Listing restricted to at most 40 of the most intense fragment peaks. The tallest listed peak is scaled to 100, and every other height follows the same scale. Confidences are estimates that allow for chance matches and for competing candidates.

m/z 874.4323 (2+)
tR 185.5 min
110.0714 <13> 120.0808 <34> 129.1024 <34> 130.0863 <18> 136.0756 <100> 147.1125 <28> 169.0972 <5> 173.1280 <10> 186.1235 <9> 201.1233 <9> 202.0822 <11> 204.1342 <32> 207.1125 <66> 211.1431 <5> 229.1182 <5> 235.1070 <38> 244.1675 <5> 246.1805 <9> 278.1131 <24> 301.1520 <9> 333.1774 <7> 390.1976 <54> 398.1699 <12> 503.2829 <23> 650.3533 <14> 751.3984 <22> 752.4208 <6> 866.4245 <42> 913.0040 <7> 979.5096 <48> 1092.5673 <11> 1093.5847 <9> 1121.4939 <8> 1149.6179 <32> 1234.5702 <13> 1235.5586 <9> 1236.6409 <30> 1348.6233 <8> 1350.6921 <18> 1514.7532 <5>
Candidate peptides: {"SFYNSGLLDTFIGEGK": "99%"}
Modifications: none | Formula: C80H118N18O26 | Precursor mass error: +2.0 ppm | Matched intensity: 84% | Backbone bonds with an ion: 13 of 15 | Measured neutral mass: 1746.850 Da
Peak labels: 136.0756 is imm(Y) | 207.1125 is a2 | 390.1976 is y4 | 979.5096 is y9 | 866.4245 is y8 | 235.1070 is b2 | 120.0808 is imm(F) | 129.1024 is y1-H2O | 1149.6179 is y11 | 204.1342 is y2 | 1236.6409 is y12 | 147.1125 is y1 | 278.1131 is YN internal | 503.2829 is y5 | 751.3984 is y7 | 130.0863 is y1-NH3 | 1350.6921 is y13 | 650.3533 is y6 | 398.1699 is b3 | 202.0822 is NS internal | 186.1235 is y2-H2O | 201.1233 is LD-CO internal | 333.1774 is y3 | 229.1182 is LD internal

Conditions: Origin (species): Homo sapiens. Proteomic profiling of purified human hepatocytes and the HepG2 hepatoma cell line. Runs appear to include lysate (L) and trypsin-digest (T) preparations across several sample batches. Recorded for this sample: method: Q Exactive, LC-MS/MS. Fragmentation mode: HCD.